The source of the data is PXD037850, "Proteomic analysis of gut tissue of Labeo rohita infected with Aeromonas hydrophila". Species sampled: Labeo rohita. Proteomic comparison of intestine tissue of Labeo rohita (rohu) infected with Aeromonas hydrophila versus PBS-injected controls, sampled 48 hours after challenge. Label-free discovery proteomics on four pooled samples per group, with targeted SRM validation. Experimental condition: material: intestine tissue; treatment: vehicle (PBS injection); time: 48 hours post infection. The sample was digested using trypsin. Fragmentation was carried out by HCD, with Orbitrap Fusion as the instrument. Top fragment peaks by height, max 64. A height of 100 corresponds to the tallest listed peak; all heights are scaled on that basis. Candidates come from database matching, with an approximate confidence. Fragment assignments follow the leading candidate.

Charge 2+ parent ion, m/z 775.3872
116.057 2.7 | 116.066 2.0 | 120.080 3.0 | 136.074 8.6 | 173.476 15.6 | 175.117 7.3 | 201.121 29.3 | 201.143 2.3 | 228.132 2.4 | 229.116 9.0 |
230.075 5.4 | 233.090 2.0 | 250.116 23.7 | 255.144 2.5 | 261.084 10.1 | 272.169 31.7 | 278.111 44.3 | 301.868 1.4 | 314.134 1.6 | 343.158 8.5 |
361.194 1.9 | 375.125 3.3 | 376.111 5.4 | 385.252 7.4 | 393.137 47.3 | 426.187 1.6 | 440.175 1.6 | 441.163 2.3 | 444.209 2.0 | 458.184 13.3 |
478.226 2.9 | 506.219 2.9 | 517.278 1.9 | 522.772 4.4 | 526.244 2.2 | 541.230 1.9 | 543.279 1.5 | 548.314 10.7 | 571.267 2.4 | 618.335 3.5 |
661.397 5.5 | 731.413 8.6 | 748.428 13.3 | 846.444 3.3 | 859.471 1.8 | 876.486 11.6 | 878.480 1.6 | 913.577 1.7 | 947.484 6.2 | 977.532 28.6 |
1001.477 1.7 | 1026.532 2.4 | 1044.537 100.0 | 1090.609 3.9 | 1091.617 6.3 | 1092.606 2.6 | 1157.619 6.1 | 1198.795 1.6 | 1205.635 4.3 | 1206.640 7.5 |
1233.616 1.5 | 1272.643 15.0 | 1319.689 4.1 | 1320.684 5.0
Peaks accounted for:
y1	175.117
y2	361.194
y4	517.278
y5	618.335
y6	731.413
y7	846.444
y8	947.484
y9	1044.537
y9^2	522.772
y10	1157.619
y11	1272.643
b2	278.111
b3	393.137
b4	506.219
y9-H2O	1026.532
b2-NH3	261.084
b3-H2O	375.125
b3-NH3	376.111
a2	250.116
a4	478.226
int(PTD)	314.134
imm Y	136.074
Proposed peptide: NYDIPTDLTGVWR
Reliability: 0.99
Modifications: none
Formula: C70H104N18O22
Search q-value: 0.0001
Neutral mass: 1548.760 Da
Another precursor seems to contribute: DINDLTQSIYIPR/2 at m/z 774.41, with b2 229.116, y2 272.169, b3 343.158, y3 385.252, b4 458.184, y4 548.314, b5 571.267, y5 661.397, y6 748.428, y7 876.486, y8 977.532, y9 1090.609, y10 1205.635, y11 1319.689